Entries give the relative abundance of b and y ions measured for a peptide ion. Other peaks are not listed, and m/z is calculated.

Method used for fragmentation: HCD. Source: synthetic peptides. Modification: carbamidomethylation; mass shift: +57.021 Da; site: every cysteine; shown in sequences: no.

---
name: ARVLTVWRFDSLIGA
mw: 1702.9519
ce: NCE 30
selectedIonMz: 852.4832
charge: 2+
mass: [228.146, 260.160, 491.801, 622.849, 722.907, 779.449, 807.959, 816.965, 1064.552, 1476.821]
intensity: [153, 110, 69, 999, 86, 98, 110, 330, 96, 73]
ann: ["b2", "y3", "b8(2+)", "b10(2+)", "b12(2+)", "b13(2+)", "b14(2+)", "y14(2+)", "y9", "y13"]

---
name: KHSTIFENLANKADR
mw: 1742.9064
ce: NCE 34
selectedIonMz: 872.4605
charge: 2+
mass: [175.119, 266.161, 290.146, 353.193, 361.183, 454.241, 489.278, 567.325, 589.302, 603.321, 645.844, 674.358, 696.367, 714.393, 739.884, 787.442, 808.413, 843.436, 901.485, 957.479, 1030.528, 1070.563, 1141.600, 1177.596, 1255.643, 1290.680, 1391.728, 1478.760, 1569.802, 1615.819]
intensity: [504, 471, 40, 108, 105, 67, 93, 107, 24, 108, 31, 213, 49, 42, 98, 148, 392, 36, 375, 22, 330, 22, 23, 909, 33, 319, 420, 999, 26, 44]
ann: ["y1", "b2", "y2", "b3", "y3", "b4", "y4", "b5", "y10(2+)", "y5", "y11(2+)", "y6", "y12(2+)", "b6", "y13(2+)", "y7", "y14(2+)", "b7", "y8", "b8", "y9", "b9", "b10", "y10", "b11", "y11", "y12", "y13", "b14", "y14"]

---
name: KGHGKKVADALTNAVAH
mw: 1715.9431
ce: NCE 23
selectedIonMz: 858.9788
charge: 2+
mass: [156.077, 227.114, 323.183, 326.182, 380.204, 397.219, 508.299, 511.262, 603.851, 612.310, 636.394, 660.873, 696.391, 735.462, 745.926, 766.421, 781.444, 794.931, 796.431, 806.500, 911.458, 921.526, 982.495, 992.564, 1081.564, 1105.648, 1206.695, 1209.659, 1320.738, 1391.775, 1394.775, 1490.844, 1561.881]
intensity: [312, 362, 47, 63, 28, 34, 76, 41, 25, 47, 63, 25, 168, 53, 480, 212, 999, 207, 168, 38, 23, 171, 54, 23, 47, 50, 21, 44, 30, 38, 29, 144, 114]
ann: ["y1", "y2", "b3", "y3", "b4", "y4", "b5", "y5", "b12(2+)", "y6", "b6", "b13(2+)", "b14(2+)", "b7", "b15(2+)", "y15(2+)", "b16(2+)", "y16(2+)", "y8", "b8", "y9", "b9", "y10", "b10", "y11", "b11", "b12", "y12", "b13", "b14", "y14", "b15", "b16"]

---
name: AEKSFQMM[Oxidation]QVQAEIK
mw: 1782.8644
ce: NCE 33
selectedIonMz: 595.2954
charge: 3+
mass: [147.113, 201.087, 260.197, 282.145, 294.671, 329.182, 344.205, 346.174, 389.239, 411.694, 416.214, 460.277, 481.752, 485.212, 547.273, 549.241, 563.282, 588.335, 598.776, 611.302, 687.404, 691.341, 698.323, 728.352, 792.400, 815.462, 822.381, 856.921, 962.498, 969.417, 1093.538, 1097.475, 1196.544, 1221.597, 1324.602, 1455.697]
intensity: [601, 501, 745, 22, 16, 90, 26, 179, 197, 115, 140, 524, 133, 129, 86, 51, 157, 999, 36, 26, 860, 622, 24, 19, 245, 795, 419, 66, 260, 139, 121, 82, 32, 24, 32, 20]
ann: ["y1", "b2", "y2", "b5(2+)", "y5(2+)", "b3", "y6(2+)", "b6(2+)", "y3", "b7(2+)", "b4", "y4", "y8(2+)", "b8(2+)", "y9(2+)", "b9(2+)", "b5", "y5", "b10(2+)", "y10(2+)", "y6", "b6", "b12(2+)", "y12(2+)", "y13(2+)", "y7", "b7", "y14(2+)", "y8", "b8", "y9", "b9", "b10", "y10", "b11", "y12"]

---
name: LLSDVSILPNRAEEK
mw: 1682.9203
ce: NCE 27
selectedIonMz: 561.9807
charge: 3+
mass: [147.113, 203.103, 227.175, 276.155, 314.207, 422.220, 429.234, 476.235, 478.762, 528.303, 535.304, 578.820, 615.335, 628.354, 685.867, 729.383, 769.415, 785.925, 843.432, 956.516, 1069.600, 1156.632]
intensity: [27, 6, 224, 33, 22, 23, 17, 9, 25, 10, 29, 120, 20, 107, 82, 999, 6, 138, 91, 32, 9, 12]
ann: ["y1", "y3(2+)", "b2", "y2", "b3", "y7(2+)", "b4", "y4", "y8(2+)", "b5", "y9(2+)", "y10(2+)", "b6", "y11(2+)", "y12(2+)", "y13(2+)", "b14(2+)", "y14(2+)", "y7", "y8", "y9", "y10"]

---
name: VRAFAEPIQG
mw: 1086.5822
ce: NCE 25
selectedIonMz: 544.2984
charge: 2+
mass: [204.098, 256.177, 317.182, 327.214, 337.685, 386.211, 414.235, 442.753, 474.282, 506.782, 543.277, 545.319, 674.362, 771.415, 832.420, 884.499]
intensity: [420, 11, 12, 4, 45, 462, 162, 86, 21, 125, 6, 71, 807, 60, 4, 999]
ann: ["y2", "b2", "y3", "b3", "b6(2+)", "b7(2+)", "y4", "b8(2+)", "b4", "b9(2+)", "y5", "b5", "b6", "b7", "y8", "b8"]

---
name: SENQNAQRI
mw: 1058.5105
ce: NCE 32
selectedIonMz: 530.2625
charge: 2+
mass: [132.102, 217.082, 288.203, 331.125, 365.204, 416.262, 422.225, 459.183, 464.715, 487.299, 573.226, 601.342, 644.263, 729.400, 843.443, 972.486]
intensity: [30, 571, 369, 126, 21, 380, 75, 74, 20, 688, 23, 999, 44, 467, 903, 12]
ann: ["y1", "b2", "y2", "b3", "y6(2+)", "y3", "y7(2+)", "b4", "b8(2+)", "y4", "b5", "y5", "b6", "y6", "y7", "y8"]

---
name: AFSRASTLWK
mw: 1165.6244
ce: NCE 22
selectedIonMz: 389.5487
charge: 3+
mass: [147.113, 219.113, 223.642, 231.627, 274.166, 306.145, 310.661, 333.192, 431.251, 446.276, 462.246, 474.767, 533.283, 547.324, 548.301, 620.315, 634.356, 705.393, 721.363, 834.447]
intensity: [39, 54, 3, 2, 3, 1, 1, 36, 10, 14, 4, 999, 4, 19, 480, 5, 7, 5, 6, 5]
ann: ["y1", "b2", "y3(2+)", "b4(2+)", "y4(2+)", "b3", "b6(2+)", "y2", "y7(2+)", "y3", "b4", "y8(2+)", "b5", "y4", "y9(2+)", "b6", "y5", "y6", "b7", "b8"]